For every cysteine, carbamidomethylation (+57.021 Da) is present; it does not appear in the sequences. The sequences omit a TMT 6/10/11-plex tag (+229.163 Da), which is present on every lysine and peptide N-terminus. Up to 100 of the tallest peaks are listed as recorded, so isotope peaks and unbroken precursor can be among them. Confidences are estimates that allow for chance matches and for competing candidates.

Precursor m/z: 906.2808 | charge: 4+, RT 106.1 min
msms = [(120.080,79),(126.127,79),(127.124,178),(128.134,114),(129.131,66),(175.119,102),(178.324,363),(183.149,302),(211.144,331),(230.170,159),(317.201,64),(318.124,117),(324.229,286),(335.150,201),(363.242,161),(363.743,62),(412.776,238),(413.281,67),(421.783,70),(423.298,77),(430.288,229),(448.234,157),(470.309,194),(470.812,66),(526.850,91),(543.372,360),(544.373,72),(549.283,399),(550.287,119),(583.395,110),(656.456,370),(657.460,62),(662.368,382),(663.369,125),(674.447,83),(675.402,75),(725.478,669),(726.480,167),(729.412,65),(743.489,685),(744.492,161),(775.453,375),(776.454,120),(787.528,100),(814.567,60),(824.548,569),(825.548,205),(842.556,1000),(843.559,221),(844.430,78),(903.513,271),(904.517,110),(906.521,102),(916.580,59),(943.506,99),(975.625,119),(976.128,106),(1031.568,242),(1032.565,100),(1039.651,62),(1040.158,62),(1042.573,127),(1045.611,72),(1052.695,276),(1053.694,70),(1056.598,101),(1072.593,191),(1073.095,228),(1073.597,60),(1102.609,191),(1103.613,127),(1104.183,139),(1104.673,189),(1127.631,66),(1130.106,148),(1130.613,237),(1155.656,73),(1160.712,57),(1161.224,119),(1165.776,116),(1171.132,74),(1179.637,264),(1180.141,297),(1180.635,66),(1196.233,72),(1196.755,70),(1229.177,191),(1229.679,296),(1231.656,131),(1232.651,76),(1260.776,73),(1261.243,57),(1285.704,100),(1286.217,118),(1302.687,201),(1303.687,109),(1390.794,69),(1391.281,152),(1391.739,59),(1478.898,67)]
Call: SILLSVPLLVVDNKQEIAEAQQLITICR, 0.99
Elemental formula: C156[13C]8H283N39[15N]2O47S; Calculated mass: 3621.0945 Da; Matched intensity: 81%; Backbone bonds with an ion: 25 of 27; From protein: Coatomer subunit alpha (COPA, P53621); Protein's organism: Homo sapiens; Precursor neutral mass: 3621.094 Da
Peak identities:
ion	m/z
reporter	126.13
reporter	127.12
reporter	128.13
reporter	129.13
y1	175.12
PL-CO internal	183.15
PL internal	211.14
tag ion	230.17
b1	317.20
y2-NH3	318.12
PLL internal	324.23
y2	335.15
VPLL internal	423.30
b2	430.29
y3	448.23
b3	543.37
b3 isotope	544.37
y4	549.28
y4 isotope	550.29
b4	656.46
b4 isotope	657.46
y5	662.37
y5 isotope	663.37
b5-H2O	725.48
b5-H2O isotope	726.48
NKQE internal	729.41
b5	743.49
b5 isotope	744.49
y6	775.45
y6 isotope	776.45
a6	814.57
b6-H2O	824.55
b6-H2O isotope	825.55
b6	842.56
b6 isotope	843.56
y7	903.51
y7 isotope	904.52
b14 2+	975.63
b14 2+ isotope	976.13
y8	1031.57
y8 isotope	1032.57
b15 2+	1039.65
b15 2+ isotope	1040.16
b8	1052.70
b8 isotope	1053.69
y16 2+	1072.59
y16 2+ isotope	1073.10
y16 2+ 2nd isotope	1073.60
y9	1102.61
y9 isotope	1103.61
b16 2+	1104.18
y17 2+	1130.11
y17 2+ isotope	1130.61
b17 2+	1160.71
b9	1165.78
y18-NH3 2+	1171.13
y18 2+	1179.64
y18 2+ isotope	1180.14
y18 2+ 2nd isotope	1180.64
b18 2+	1196.23
y19 2+	1229.18
y19 2+ isotope	1229.68
y10	1231.66
y10 isotope	1232.65
b19 2+	1260.78
y20 2+	1285.70
y20 2+ isotope	1286.22
y11	1302.69
y11 isotope	1303.69
y22 2+	1390.79

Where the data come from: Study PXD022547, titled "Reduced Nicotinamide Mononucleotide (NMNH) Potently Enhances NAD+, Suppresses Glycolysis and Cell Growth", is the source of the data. Species of origin: Homo sapiens. Recorded for this sample: material: cultured cells. The digest was prepared with trypsin. Instrument and fragmentation method: Orbitrap Fusion Lumos, HCD.